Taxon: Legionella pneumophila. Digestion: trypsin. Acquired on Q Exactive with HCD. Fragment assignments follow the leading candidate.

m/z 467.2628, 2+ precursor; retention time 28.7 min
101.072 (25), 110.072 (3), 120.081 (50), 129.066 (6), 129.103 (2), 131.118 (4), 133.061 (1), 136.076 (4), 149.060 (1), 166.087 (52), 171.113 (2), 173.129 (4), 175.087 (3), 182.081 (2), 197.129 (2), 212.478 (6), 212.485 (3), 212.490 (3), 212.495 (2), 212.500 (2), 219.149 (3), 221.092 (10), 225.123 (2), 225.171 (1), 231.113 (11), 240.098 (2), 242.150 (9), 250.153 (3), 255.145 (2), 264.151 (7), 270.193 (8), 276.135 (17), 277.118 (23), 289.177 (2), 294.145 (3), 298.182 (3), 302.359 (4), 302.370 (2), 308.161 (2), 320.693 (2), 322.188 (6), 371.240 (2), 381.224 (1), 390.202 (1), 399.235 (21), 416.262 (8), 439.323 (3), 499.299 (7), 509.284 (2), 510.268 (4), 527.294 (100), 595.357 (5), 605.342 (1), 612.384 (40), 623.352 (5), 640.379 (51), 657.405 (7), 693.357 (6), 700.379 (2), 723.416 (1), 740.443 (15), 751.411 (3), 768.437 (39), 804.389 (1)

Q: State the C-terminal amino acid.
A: F, phenylalanine.

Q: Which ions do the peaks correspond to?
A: 527.294 = b4, 166.087 = y1, 640.379 = b5, 120.081 = F immonium, 612.384 = a5, 768.437 = b6, 101.072 = Q immonium, 277.118 = y2-NH3, 399.235 = b3, 276.135 = y2-H2O, 740.443 = a6, 242.150 = internal-QL, 270.193 = b2, 499.299 = a4, 264.151 = b4++, 623.352 = b5-NH3, 510.268 = b4-NH3, 294.145 = y2, 751.411 = b6-NH3, 509.284 = b4-H2O, 255.145 = b4-H2O++, 320.693 = b5++, 371.240 = a3, 390.202 = y3-NH3, 381.224 = b3-H2O

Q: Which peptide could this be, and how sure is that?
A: RLEQLQF
Confidence: very high

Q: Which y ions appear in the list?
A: y1 and y2.

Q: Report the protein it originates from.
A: Microtubule-binding protein (C3928_09485, A0A2S6EYM5), residues 355 to 361; the same sequence is also encoded elsewhere (other genes: 2).

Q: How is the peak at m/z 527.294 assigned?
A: m/z 527.294 is assigned as b4, that is, the first 4 residues (RLEQ), charge 1+.